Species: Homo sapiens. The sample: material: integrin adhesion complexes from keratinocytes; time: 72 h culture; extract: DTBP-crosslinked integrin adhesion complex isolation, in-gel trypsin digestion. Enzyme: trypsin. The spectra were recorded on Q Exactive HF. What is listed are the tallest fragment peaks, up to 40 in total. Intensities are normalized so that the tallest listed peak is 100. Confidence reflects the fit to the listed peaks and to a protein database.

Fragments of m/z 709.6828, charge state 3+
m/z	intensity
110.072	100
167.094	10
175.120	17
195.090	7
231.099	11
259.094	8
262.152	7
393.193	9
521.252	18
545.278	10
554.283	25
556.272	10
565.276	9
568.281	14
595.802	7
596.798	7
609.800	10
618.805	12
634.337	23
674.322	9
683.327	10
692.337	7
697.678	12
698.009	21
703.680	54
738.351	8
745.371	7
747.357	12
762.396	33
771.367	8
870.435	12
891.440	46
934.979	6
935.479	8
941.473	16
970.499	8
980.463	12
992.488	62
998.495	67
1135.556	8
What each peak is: 175.12 [y1 +R], 262.15 [y2 +S], 393.19 [y3 +M], 521.25 [y4 +Q], 634.34 [y5 +L], 762.40 [y6 +Q], 891.44 [y7 +E], 992.49 [y8 +T], 565.28 [y9 2+ +H], 934.98 [y16 2+], 259.09 [b2 +EE], 771.37 [b6], 870.44 [b7 +V], 941.47 [b8 +A], 998.50 [b9 +G], 1135.56 [b10 +H], 568.28 [b10 2+], 618.81 [b11 2+ +T], 683.33 [b12 2+ +E], 747.36 [b13 2+ +Q], 745.37 [y6-NH3], 556.27 [y9-H2O 2+], 609.80 [b11-H2O 2+], 674.32 [b12-H2O 2+], 738.35 [b13-H2O 2+], 231.10 [a2], 970.50 [a9], 703.68 [precursor-H2O 3+], 167.09 [GH-CO internal], 195.09 [GH internal], 110.07 [Imm-H], 935.48 [y16 2+ 13C]
Leading candidate: EELNREVAGHTEQLQMSR
ID confidence: 0.99
Modified residues: none; Theoretical neutral mass: 2126.0175 Da; Error: +4.3 ppm; Intensity explained: 86%; Cleavages seen: 13 of 17; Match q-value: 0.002; Cleavage: one end was not made by the enzyme